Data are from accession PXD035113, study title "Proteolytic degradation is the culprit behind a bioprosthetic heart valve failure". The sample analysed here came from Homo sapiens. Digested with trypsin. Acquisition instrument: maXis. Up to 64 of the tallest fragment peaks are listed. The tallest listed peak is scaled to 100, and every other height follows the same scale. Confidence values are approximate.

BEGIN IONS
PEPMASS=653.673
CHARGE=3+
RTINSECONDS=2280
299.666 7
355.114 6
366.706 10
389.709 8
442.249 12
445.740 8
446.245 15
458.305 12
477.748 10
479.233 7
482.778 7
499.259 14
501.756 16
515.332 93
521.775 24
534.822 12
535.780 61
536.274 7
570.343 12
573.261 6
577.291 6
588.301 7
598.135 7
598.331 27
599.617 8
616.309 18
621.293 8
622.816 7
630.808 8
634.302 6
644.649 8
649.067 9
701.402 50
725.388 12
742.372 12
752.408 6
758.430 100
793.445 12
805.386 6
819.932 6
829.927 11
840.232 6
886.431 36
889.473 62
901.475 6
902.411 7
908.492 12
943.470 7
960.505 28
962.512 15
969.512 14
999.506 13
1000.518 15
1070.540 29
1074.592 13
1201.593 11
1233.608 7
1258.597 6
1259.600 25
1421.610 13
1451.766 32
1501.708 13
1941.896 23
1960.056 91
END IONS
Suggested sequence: RLGN[Deamidated]GVQC[Carbamidomethyl]LAMGWGLLGR [strong]
Mods: deamidation on N4 and carbamidomethylation on C8; Molecular formula: C84H139N27O23S2; Explained intensity: 52%; Bond coverage: 11 of 17; Protein's organism: Homo sapiens; Neutral mass: 1957.997 Da
Peaks accounted for:
| m/z | ion |
|---|---|
| 758.430 | y7 |
| 515.332 | y5 |
| 889.473 | y8 |
| 535.780 | b10^2 |
| 701.402 | y6 |
| 886.431 | b8 |
| 1070.540 | b10 |
| 960.505 | y9 |
| 598.331 | b6 |
| 1000.518 | b9 13C |
| 499.259 | b5 |
| 1501.708 | b14 |
| 999.506 | b9 |
| 442.249 | b4 |
| 458.305 | y4 |
| 1201.593 | b11 |
| 621.293 | b12-17^2 |
| 1233.608 | y11 |
| 299.666 | b6^2 |
| 943.470 | y9-17 |
| 1258.597 | b12 |